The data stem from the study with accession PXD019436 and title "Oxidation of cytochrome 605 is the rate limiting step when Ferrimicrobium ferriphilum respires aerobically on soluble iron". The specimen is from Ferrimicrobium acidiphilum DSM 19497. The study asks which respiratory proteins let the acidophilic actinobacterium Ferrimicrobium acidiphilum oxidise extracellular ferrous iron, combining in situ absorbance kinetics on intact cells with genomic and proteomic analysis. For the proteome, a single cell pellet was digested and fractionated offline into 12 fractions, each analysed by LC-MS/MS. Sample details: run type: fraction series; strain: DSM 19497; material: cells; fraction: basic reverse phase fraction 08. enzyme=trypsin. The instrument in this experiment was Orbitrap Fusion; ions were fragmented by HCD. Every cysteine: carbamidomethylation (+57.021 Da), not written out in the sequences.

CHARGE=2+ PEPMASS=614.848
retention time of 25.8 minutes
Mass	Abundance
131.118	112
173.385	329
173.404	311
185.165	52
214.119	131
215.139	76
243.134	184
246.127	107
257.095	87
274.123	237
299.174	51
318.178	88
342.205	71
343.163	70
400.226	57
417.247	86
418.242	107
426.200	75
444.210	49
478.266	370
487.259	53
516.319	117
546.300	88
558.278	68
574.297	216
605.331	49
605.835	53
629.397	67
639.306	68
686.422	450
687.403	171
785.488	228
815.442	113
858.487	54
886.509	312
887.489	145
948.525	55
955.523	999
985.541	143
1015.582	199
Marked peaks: 318.178 = y3; 417.247 = y4; 516.319 = y5; 629.397 = y6; 686.422 = y7; 785.488 = y8; 1015.582 = y10; 214.119 = b2; 343.163 = b3; 444.210 = b4; 426.200 = b4-H2O
Best hit: VNETVGIVVNGK (confident, 99%)
Mods: none | Chemical formula: C53H93N15O18 | Matched intensity: 25% | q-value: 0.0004 | Observed mass: 1227.681 Da | Termini: one end was not made by the enzyme | Order not fixed by the main ion series: V1-N2, N10-K12